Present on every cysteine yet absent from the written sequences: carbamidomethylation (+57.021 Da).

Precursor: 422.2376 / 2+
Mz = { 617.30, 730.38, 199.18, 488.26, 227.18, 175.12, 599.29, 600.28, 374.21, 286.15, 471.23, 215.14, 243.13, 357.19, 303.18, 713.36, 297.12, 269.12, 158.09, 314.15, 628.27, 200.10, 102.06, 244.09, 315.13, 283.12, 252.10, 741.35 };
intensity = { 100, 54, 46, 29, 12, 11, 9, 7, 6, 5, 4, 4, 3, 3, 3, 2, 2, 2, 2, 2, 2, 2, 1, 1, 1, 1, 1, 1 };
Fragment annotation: 175.12 [y1], 303.18 [y2], 374.21 [y3], 488.26 [y4], 617.30 [y5], 730.38 [y6], 227.18 [b2], 158.09 [y1-NH3], 286.15 [y2-NH3], 357.19 [y3-NH3], 471.23 [y4-NH3], 599.29 [y5-H2O], 600.28 [y5-NH3], 713.36 [y6-NH3], 199.18 [a2], 200.10 [AQ internal], 215.14 [LE-CO internal], 243.13 [LE internal], 244.09 [EN internal], 297.12 [ENA-H2O internal], 314.15 [NAQ internal], 315.13 [ENA internal], 102.06 [E immonium]
ID: ILENAQR - 0.99
Elemental formula: C35H62N12O12 | Calculated monoisotopic mass: 842.4610 Da | Precursor mass error: -0.4 ppm | Intensity explained: 98% | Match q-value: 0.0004 | Protein: Signal transducer and activator of transcription 1-alpha/beta (STAT1, P42224) | Order not shown by the fragments: none

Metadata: Enzyme: trypsin. Peptides were fragmented with HCD and the spectra were recorded on Q Exactive.